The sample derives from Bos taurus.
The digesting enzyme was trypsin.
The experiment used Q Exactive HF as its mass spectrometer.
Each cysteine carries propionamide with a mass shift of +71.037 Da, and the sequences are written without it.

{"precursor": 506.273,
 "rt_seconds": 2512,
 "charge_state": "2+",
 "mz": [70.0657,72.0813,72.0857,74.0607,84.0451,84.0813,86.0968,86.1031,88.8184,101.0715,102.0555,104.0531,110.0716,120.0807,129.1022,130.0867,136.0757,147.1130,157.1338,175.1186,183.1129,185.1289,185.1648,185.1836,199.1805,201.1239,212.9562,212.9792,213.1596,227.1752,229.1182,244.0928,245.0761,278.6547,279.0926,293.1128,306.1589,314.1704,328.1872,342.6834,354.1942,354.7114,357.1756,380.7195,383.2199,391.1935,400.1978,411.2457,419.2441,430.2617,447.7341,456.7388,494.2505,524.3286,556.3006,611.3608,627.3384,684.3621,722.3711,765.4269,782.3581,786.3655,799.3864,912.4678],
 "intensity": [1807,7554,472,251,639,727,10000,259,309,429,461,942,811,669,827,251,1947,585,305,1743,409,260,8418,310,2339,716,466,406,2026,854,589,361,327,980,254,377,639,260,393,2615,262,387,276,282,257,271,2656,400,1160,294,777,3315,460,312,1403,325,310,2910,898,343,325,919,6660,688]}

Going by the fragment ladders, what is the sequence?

The precursor sits at m/z 506.273 with charge 2+, so the neutral mass is 1010.531 Da.

Beginning at water plus a proton (19.018), read the y ions from the C-terminus:
y1 175.1186: +156.1008 = R
y2 306.1589: +131.0403 = M
y3 419.2441: +113.0852 = L/I
y4 556.3006: +137.0565 = H
y5 627.3384: +71.0378 = A
y6 684.3621: +57.0237 = G
y7 799.3864: +115.0243 = D
y8 912.4678: +113.0814 = L/I
Taking the last y ion from MH+ leaves 99.07 = V

Here is the b series, read from the N-terminus and starting from a proton (1.007):
b2 213.1596: +212.1523 = a mass that would fit L/I + V
b3 328.1872: +115.0276 = D

VLDGAHLMR is the matched peptide, and its calculated mass is 1010.533 Da. The steps do not tell L from I, so the letters chosen there are not shown by the ladders.

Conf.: confident
Fragment annotation:
m/z 72.0813: imm V
m/z 86.0968: imm L/I
m/z 104.0531: imm M
m/z 110.0716: imm H
m/z 175.1186: y1
m/z 185.1648: a2
m/z 201.1239: internal LD-CO
m/z 213.1596: b2
m/z 229.1182: internal LD
m/z 244.0928: internal DGA
m/z 278.6547: y4++
m/z 306.1589: y2
m/z 314.1704: y5++
m/z 328.1872: b3
m/z 342.6834: y6++
m/z 357.1756: internal LDGA
m/z 391.1935: y7-H2O++
m/z 400.1978: y7++
m/z 419.2441: y3
m/z 447.7341: y8-H2O++
m/z 456.7388: y8++
m/z 556.3006: y4
m/z 627.3384: y5
m/z 684.3621: y6
m/z 782.3581: y7-NH3
m/z 799.3864: y7
m/z 912.4678: y8